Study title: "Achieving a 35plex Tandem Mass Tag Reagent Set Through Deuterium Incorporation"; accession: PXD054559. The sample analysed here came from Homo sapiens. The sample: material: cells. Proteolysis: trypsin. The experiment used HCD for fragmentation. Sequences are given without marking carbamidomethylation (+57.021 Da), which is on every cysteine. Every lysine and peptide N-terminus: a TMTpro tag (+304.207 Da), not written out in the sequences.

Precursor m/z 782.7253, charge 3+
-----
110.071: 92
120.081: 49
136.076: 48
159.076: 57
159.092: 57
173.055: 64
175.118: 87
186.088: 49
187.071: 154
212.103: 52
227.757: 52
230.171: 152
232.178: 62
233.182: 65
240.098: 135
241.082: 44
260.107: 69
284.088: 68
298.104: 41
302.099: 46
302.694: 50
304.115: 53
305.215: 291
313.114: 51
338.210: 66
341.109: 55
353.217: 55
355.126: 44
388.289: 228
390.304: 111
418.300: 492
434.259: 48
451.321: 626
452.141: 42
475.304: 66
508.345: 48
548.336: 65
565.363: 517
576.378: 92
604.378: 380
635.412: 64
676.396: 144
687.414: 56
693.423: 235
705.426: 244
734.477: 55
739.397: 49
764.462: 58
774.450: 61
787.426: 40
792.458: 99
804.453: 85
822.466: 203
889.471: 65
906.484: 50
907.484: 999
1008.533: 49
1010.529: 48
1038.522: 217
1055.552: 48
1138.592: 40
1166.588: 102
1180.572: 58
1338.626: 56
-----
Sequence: LWTSDMQGDGEEQNK, probability 0.99
PTMs: only the fixed ones; Chemical formula: C87[13C]14H158N22[15N]4O35S; Monoisotopic mass: 2345.1455 Da; Matched intensity: 76%; Cleavages seen: 12 of 14; Observed mass: 2345.154 Da
What each peak is: y1 +K (451.32), y2 +N (565.36), y3 +Q (693.42), y4 +E (822.47), y6 +GE (1008.53), y8 +GD (1180.57), b1 +L (418.30), b2 +W (604.38), b3 +T (705.43), b4 +S (792.46), b5 +D (907.48), b6 +M (1038.52), b7 +Q (1166.59), b9 +GD (1338.63), y2-NH3 (548.34), y3-NH3 (676.40), y4-H2O (804.45), b3-H2O (687.41), b4-H2O (774.45), b5-H2O (889.47), a1 (390.30), a2 (576.38), a4 (764.46), a6 (1010.53), a7 (1138.59), int(GE-CO) (159.08), int(GD) (173.06), int(QG) (186.09), int(GE) (187.07), int(MQ) (260.11), int(DGE-H2O) (284.09), int(DGE) (302.10), int(TSD) (304.12), immonium W (159.09), whole tag (305.22)